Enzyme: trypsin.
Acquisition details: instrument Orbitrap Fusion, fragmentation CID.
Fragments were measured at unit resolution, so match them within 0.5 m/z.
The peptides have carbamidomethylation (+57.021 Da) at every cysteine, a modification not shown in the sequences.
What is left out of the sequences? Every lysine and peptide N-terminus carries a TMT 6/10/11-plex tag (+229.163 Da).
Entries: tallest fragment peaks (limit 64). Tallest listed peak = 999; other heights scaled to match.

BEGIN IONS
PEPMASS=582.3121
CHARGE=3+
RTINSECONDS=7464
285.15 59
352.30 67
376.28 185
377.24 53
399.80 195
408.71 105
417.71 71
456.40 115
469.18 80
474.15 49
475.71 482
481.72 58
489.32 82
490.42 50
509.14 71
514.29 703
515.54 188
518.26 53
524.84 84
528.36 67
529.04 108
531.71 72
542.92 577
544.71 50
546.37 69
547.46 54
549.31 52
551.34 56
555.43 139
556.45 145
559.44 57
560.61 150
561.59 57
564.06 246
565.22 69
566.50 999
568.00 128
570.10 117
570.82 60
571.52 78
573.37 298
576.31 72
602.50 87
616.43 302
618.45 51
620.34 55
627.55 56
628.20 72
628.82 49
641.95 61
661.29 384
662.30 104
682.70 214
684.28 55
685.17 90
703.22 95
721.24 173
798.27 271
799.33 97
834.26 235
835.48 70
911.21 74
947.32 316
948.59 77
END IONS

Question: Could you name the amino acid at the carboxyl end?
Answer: R = arginine.

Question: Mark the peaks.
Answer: y_4 514.29, y_5 661.29, y_6 798.27, y_6++ 399.80, y_7++ 456.40, b_3 620.34, b_4 721.24, b_5 834.26, b_6 947.32, b_7++ 542.92, b_8++ 616.43, b_4-H2O 703.22, y_5 isotope 662.30, y_6 isotope 799.33

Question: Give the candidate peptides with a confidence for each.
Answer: MMQTILHFPQNR - 99%

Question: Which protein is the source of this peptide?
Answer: Nucleolar pre-ribosomal-associated protein 1 (URB1, O60287), residues 1602 to 1613.

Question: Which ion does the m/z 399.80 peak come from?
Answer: The signal at m/z 399.80 is annotated y_6++: the last 6 residues (HFPQNR), charge 2+.

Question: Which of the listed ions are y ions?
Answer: y4, y5, y6 and y7.